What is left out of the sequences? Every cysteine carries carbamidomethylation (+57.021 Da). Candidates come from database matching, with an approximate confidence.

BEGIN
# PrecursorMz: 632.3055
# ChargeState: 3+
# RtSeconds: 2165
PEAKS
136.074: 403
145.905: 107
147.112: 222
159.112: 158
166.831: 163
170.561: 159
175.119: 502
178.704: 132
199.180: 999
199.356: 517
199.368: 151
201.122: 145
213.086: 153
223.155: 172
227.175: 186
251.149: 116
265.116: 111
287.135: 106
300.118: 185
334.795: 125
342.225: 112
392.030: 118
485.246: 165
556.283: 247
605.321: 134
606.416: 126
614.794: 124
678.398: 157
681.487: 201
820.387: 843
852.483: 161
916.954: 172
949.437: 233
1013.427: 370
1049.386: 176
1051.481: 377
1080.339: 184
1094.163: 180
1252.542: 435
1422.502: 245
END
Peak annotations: 147.112 (y1 +K); 485.246 (y4 +NHS); 556.283 (y5 +A); 820.387 (y7 +TY); 949.437 (y8 +E); 1252.542 (y11 +DST); 227.175 (b2 +LL); 199.180 (a2); 136.074 (imm Y)
Match: LLETSVDSTETYANHSK (very likely, 90%)
PTMs: none
Chemical formula: C80H127N21O32
Calculated monoisotopic mass: 1893.8956 Da
Error: -0.5 ppm
Explained intensity: 39%
Protein match: Putative pre-mRNA splicing factor (G4VJM8)
Position in protein: 168-184
Stretches of unproven order: E3-V6, D7-T9, T11-Y12, N14-S16

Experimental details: Sample species: Schistosoma mansoni. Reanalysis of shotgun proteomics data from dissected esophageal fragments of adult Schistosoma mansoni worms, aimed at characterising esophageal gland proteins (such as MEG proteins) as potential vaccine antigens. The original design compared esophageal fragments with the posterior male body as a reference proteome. Sample details: material: esophageal fragment of adult worm; time: adult, 45 days after mouse infection. The proteins underwent trypsin digestion. Instrument used: Q Exactive HF.